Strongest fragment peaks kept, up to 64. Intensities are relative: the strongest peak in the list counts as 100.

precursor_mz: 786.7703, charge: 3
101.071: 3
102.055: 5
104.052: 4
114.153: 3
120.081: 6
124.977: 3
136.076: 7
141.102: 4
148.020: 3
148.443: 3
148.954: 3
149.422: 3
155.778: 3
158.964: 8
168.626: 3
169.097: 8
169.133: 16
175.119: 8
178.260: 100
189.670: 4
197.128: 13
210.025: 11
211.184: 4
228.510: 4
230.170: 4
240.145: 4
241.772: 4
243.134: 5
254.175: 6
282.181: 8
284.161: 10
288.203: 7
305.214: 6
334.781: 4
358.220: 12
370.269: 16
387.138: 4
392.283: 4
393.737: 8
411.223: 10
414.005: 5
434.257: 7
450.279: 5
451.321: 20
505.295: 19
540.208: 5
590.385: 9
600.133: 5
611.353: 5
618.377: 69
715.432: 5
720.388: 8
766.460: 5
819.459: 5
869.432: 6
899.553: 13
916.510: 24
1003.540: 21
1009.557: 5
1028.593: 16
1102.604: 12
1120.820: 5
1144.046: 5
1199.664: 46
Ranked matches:
1. [TMTpro]-EALPALEMPVSPVTTTEIR: 99%
Modified residues: a TMTpro tag on the N-terminus
Formula: C98[13C]7H177N23[15N]2O33S
Precursor error: +2.3 ppm
Explained intensity: 53%
Protein match: Twinkle mtDNA helicase (Twnk, Q8CIW5)
Precursor neutral mass: 2357.289 Da
Residues the ladder does not order: A5-L6, T14-E17
Assigned peaks: 102.055 [Imm-E]; 104.052 [Imm-M]; 141.102 [PA-28 internal]; 169.097 [PA internal]; 169.133 [PV-28 internal]; 175.119 [y1]; 197.128 [PV internal]; 243.134 [LE internal]; 282.181 [ALP internal]; 284.161 [PVS internal]; 288.203 [y2]; 305.214 [intact tag]; 411.223 [PALE internal]; 434.257 [b1]; 505.295 [b2]; 590.385 [a3]; 618.377 [b3]; 715.432 [b4]; 720.388 [y6]; 819.459 [y7]; 899.553 [b6]; 916.510 [y8]; 1003.540 [y9]; 1028.593 [b7]; 1102.604 [y10]; 1199.664 [y11]

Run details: Origin (species): Mus musculus. The sample: material: heart. Cleavage enzyme: trypsin. Acquisition details: instrument Orbitrap Fusion Lumos, fragmentation HCD.